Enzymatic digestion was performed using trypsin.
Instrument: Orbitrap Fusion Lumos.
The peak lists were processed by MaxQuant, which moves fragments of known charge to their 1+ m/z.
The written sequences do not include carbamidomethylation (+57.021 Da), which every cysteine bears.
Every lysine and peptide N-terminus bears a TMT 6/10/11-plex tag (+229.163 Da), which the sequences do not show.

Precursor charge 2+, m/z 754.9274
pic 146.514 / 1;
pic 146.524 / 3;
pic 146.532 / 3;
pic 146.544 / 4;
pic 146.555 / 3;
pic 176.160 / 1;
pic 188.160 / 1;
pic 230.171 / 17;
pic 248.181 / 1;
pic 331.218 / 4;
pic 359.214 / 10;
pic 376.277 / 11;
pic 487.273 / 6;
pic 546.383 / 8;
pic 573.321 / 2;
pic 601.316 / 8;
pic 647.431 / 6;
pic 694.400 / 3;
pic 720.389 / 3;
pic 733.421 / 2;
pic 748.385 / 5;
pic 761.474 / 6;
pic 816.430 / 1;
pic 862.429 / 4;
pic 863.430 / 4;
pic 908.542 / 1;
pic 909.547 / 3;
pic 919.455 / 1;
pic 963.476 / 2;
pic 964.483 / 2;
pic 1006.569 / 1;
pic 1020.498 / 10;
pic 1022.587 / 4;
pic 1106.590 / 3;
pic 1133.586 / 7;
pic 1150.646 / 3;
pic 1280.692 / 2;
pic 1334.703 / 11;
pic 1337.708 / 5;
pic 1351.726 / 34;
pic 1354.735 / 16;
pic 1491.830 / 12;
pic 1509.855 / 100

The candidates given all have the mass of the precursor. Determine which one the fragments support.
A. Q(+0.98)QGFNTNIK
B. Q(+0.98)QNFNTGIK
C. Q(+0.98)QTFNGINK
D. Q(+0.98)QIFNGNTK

B
The b and y ions that match come to 7 for A, 15 for B, 6 for C and 6 for D.

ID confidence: 0.99
Identified fragments: 230.171 = intact tag; 376.277 = y1; 359.214 = b1; 1020.498 = b7; 546.383 = y3; 601.316 = b3; 1133.586 = b8; 487.273 = b2; 647.431 = y4; 761.474 = y5; 748.385 = b4; 863.430 = b5 isotope; 862.429 = b5; 331.218 = a1; 1022.587 = y7; 1150.646 = y8; 720.389 = a4; 964.483 = b6 isotope; 573.321 = a3; 963.476 = b6; 908.542 = y6